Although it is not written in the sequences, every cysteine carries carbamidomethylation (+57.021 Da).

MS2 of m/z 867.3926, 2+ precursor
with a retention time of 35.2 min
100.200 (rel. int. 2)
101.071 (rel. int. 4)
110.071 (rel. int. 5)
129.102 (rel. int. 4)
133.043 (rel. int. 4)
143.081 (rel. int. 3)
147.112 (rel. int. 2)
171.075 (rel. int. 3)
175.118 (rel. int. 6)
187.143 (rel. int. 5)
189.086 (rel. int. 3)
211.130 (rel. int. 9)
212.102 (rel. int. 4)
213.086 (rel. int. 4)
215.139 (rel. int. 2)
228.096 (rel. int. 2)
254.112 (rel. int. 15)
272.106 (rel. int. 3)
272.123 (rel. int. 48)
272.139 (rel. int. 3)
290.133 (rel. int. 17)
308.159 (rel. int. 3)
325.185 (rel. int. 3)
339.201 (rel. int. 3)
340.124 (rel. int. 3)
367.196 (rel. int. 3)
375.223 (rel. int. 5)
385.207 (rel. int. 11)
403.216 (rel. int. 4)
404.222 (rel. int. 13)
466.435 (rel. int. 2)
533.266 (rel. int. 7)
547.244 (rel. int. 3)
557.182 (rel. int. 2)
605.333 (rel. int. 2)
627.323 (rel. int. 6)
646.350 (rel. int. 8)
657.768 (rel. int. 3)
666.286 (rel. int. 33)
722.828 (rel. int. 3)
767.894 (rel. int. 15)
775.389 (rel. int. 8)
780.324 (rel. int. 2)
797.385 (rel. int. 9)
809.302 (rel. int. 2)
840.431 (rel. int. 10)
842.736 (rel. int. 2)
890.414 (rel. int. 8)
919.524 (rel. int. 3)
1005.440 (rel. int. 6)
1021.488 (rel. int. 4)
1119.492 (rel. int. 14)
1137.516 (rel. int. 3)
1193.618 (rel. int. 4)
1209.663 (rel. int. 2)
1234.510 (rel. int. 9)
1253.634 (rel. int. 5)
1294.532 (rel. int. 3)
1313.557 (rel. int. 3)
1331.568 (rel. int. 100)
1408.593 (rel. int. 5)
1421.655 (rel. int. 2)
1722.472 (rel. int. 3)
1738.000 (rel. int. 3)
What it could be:
- TSTLPDNDDELEGTAR (99%)
Modifications: none
Theoretical neutral mass: 1732.7752 Da
Precursor error: -2.6 ppm
Intensity explained: 66%
Measured neutral mass: 1732.771 Da
Order not fixed by the main ion series: T1-S2, G13-A15
Annotated peaks: 171.075: b2-H2O; 175.118: y1; 187.143: TL-CO internal; 189.086: b2; 213.086: PD internal; 215.139: TL internal; 272.123: b3-H2O; 290.133: b3; 375.223: a4; 385.207: b4-H2O; 403.216: b4; 404.222: y4; 533.266: y5; 557.182: PDNDD internal; 646.350: y6; 657.768: y12-NH3 2+; 666.286: y12 2+; 722.828: y13 2+; 775.389: y7; 890.414: y8; 1005.440: y9; 1119.492: y10; 1234.510: y11; 1331.568: y12

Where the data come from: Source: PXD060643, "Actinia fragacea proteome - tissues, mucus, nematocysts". The material is from Actinia fragacea. Sample conditions: material: nematocysts; extract: SDT buffer protein extract, trypsin digest. Peptides were produced with trypsin as the protease. Spectrometer: Q Exactive HF.